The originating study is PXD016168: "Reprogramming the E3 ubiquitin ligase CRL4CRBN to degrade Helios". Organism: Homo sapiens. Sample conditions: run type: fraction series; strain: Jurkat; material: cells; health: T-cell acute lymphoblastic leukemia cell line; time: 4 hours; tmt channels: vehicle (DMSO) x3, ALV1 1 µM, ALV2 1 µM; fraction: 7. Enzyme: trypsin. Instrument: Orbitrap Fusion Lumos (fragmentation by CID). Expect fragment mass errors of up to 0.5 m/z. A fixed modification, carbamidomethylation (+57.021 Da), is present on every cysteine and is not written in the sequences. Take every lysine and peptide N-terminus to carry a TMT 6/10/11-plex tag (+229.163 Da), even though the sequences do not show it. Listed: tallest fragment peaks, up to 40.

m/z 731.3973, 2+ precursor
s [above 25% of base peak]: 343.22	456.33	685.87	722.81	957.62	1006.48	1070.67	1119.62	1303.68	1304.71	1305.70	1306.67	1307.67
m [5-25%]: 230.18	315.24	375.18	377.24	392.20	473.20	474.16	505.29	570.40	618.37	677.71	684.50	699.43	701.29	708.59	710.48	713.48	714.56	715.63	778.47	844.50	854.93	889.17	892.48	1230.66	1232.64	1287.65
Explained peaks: 392.20: y3 | 505.29: y4 | 618.37: y5 | 778.47: y6 | 892.48: y7 | 1006.48: y8 | 1119.62: y9 | 343.22: b1 | 456.33: b2 | 570.40: b3 | 684.50: b4 | 844.50: b5 | 957.62: b6 | 1070.67: b7 | 1230.66: b8 | 1287.65: b9 | 375.18: y3-NH3 | 315.24: a1 | 722.81: precursor-H2O²⁺
Best hit: LINNCLICGR, probability 0.99
Formula: C58[13C]4H109N18[15N]O17S2; Precursor error: +0.4 ppm; Source protein: Activating signal cointegrator 1 (TRIP4, Q15650); Protein's organism: Homo sapiens; Precursor neutral mass: 1460.780 Da